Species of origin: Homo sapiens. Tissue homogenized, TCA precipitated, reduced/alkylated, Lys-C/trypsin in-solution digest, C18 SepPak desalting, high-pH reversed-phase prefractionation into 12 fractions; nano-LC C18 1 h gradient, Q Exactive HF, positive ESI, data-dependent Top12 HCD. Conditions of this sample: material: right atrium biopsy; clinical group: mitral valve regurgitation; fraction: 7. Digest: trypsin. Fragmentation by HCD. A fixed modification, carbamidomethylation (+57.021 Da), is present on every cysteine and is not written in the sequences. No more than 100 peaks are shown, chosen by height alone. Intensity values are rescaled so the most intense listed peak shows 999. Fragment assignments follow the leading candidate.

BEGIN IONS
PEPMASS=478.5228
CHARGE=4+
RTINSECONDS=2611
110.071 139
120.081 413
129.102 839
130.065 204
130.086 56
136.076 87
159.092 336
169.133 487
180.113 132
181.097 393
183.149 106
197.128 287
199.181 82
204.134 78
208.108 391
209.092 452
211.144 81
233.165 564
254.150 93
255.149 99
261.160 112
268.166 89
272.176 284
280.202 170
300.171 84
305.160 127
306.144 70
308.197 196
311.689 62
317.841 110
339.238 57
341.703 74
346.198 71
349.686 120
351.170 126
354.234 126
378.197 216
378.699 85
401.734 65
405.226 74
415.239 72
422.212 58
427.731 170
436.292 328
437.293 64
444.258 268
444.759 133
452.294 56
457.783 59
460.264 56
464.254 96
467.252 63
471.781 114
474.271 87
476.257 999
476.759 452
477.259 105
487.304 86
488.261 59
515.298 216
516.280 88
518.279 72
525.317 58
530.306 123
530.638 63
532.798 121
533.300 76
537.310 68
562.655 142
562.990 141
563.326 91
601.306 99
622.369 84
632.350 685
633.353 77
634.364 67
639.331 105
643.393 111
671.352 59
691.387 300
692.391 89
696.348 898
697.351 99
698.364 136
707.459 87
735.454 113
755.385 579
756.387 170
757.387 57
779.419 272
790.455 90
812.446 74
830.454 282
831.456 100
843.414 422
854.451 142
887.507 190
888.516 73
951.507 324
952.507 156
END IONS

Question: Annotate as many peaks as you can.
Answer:
mz,ion
110.071,imm(H)
129.102,y1-H2O
130.086,y1-NH3
159.092,imm(W)
204.134,y2
208.108,b2-H2O
209.092,b2-NH3
254.150,internal-PVG
305.160,b3-H2O
306.144,b3-NH3
308.197,internal-PPL
317.841,y9^3
339.238,internal-PLK
346.198,y7-CH4SO^2
349.686,y6^2
351.170,y3
378.197,y7^2
378.699,y7^2+i
405.226,internal-GPHI
415.239,b7-H2O^2
427.731,y8^2
436.292,internal-PPLK
437.293,internal-PPLK+i
444.258,y9-CH4SO^2
444.759,y9-CH4SO^2+i
460.264,y12^3
464.254,y4
471.781,b8-H2O^2
476.257,y9^2
476.759,y9^2+i
477.259,y9^2+2i
488.261,internal-PVGPH
515.298,b5-H2O
516.280,b5-NH3
525.317,internal-PLKW
530.306,y14^3
530.638,y14^3+i
532.798,y10^2
533.300,y10^2+i
537.310,y5-CH4SO
562.655,y15^3
562.990,y15^3+i
563.326,y15^3+2i
601.306,y5
622.369,internal-PPLKW
634.364,y6-CH4SO
643.393,b6-H2O
691.387,y7-CH4SO
692.391,y7-CH4SO+i
698.364,y6
735.454,internal-PPLKWL
755.385,y7
756.387,y7+i
757.387,y7+2i
790.455,y8-CH4SO
830.454,b7-NH3
831.456,b7-NH3+i
854.451,y8
887.507,y9-CH4SO
888.516,y9-CH4SO+i
951.507,y9
952.507,y9+i

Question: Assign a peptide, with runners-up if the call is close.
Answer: QPPPLKWLPVGPHIM(+15.99)GK, probability 0.99

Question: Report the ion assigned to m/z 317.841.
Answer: m/z 317.841 is due to y9^3, that is, the last 9 residues (PVGPHIMGK), charge 3+.

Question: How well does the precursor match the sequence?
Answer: The calculated m/z comes out at 478.5223, for an error of +1.1 ppm.